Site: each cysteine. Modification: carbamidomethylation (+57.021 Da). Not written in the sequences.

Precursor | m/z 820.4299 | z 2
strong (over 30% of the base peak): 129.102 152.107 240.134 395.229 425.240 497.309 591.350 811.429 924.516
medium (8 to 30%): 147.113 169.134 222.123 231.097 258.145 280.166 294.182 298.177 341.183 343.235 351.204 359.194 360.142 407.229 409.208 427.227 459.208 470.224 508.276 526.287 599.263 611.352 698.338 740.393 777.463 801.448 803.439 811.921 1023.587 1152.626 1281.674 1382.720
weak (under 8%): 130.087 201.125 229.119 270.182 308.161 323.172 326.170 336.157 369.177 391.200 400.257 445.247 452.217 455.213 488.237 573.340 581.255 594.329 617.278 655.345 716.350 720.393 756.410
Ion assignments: 147.11 y1, 343.24 y2, 400.26 y3, 497.31 y4, 611.35 y5, 740.39 y6, 811.43 y7, 924.52 y8, 1023.59 y9, 1152.63 y10, 1281.67 y11, 1382.72 y12, 258.15 b2, 359.19 b3, 488.24 b4, 617.28 b5, 716.35 b6, 129.10 y1-H2O, 130.09 y1-NH3, 594.33 y5-NH3, 240.13 b2-H2O, 341.18 b3-H2O, 470.22 b4-H2O, 599.26 b5-H2O, 698.34 b6-H2O, 811.92 precursor-NH3++, 201.13 internal EV-CO, 229.12 internal EV, 231.10 internal TE, 351.20 internal PGK(+68.03), 360.14 internal TEE, 459.21 internal TEEV
Suggested sequence: EKTEEVIAENPGK(+68.03)K 0.99
Precursor error: -0.7 ppm; Intensity explained: 58%; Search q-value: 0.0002; From protein: 6-phosphogluconate dehydrogenase, decarboxylating (gnd, P00350); Species: Escherichia coli; Observed mass: 1638.845 Da; Stretches of unproven order: E1-K2

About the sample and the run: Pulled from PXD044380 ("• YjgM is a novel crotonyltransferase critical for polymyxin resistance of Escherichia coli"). Organism of origin: Escherichia coli. Sample conditions: material: whole-cell protein; genotype: wild type; extract: crotonyl-lysine peptide enrichment. Protease for the digest: trypsin. Instrument = Q Exactive; fragmentation = HCD.